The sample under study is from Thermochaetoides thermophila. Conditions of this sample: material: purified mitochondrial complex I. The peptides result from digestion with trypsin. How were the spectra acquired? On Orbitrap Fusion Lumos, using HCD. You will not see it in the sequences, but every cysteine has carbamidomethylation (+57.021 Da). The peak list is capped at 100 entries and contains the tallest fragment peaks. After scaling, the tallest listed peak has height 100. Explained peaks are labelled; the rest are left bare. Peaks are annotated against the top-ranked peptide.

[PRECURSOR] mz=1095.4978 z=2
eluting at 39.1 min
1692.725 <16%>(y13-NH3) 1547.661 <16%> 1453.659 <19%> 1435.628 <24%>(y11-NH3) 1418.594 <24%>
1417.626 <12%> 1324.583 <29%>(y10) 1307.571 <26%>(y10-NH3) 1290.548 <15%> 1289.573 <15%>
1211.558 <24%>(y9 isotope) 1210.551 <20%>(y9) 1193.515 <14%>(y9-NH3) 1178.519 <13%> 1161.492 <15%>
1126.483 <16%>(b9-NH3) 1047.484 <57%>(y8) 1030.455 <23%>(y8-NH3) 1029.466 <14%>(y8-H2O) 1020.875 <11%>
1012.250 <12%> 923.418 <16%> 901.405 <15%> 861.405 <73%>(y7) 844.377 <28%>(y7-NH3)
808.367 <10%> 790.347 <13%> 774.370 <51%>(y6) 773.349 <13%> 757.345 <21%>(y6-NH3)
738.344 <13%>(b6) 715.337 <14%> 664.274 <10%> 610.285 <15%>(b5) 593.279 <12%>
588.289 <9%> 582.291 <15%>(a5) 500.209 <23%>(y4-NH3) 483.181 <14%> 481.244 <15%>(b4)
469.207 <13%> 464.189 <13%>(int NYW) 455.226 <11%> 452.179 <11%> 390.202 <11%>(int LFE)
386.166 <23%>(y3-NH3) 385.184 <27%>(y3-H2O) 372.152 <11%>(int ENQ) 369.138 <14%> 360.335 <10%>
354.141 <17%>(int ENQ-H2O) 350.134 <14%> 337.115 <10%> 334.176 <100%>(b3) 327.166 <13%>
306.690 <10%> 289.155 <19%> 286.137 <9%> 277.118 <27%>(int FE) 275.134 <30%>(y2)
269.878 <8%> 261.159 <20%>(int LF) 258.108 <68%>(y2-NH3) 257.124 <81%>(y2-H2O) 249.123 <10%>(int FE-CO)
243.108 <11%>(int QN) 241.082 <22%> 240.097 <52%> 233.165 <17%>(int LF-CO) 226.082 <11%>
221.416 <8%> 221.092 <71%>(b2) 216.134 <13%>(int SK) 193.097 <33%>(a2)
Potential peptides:
#1 GYLFEQQNYWSKENQQQ (confidence 99%)
Error: -0.2 ppm; Share of listed intensity explained: 68%; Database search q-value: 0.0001; Organism: Chaetomium thermophilum; Neutral mass: 2188.981 Da